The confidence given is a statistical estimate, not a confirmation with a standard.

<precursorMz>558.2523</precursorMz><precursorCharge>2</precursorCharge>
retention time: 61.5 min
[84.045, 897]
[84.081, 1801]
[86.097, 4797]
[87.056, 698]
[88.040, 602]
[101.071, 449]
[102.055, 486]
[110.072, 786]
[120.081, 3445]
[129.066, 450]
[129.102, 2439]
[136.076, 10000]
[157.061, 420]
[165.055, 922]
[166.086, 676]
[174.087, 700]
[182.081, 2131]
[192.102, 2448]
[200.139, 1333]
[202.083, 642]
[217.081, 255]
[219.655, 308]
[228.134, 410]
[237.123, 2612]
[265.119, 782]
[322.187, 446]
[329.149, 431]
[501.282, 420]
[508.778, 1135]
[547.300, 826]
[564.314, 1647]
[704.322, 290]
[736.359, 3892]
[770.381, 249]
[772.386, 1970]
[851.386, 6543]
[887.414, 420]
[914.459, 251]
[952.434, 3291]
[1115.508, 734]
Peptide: YTDGDLERF
Confidence in the match: near certain
Runners-up: n/a
Modified residues: none
Elemental formula: C49H70N12O18
Precursor error: -2.7 ppm
Share of listed intensity explained: 64%
Annotation:
- 136.08: Imm-Y
- 851.39: y7
- 86.10: Imm-L/I
- 736.36: y6
- 120.08: Imm-F
- 952.43: y8
- 237.12: a2
- 564.31: y4
- 84.05: Imm-E-H2O
- 265.12: b2
- 166.09: y1
- 88.04: Imm-D
- 102.06: Imm-E
- 322.19: y2
- 217.08: int. TD

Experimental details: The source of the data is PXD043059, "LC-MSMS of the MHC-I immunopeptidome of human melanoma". Derived from Homo sapiens. The peptides under study were measured in the absence of a protease digestion step. Spectra from orbitrap.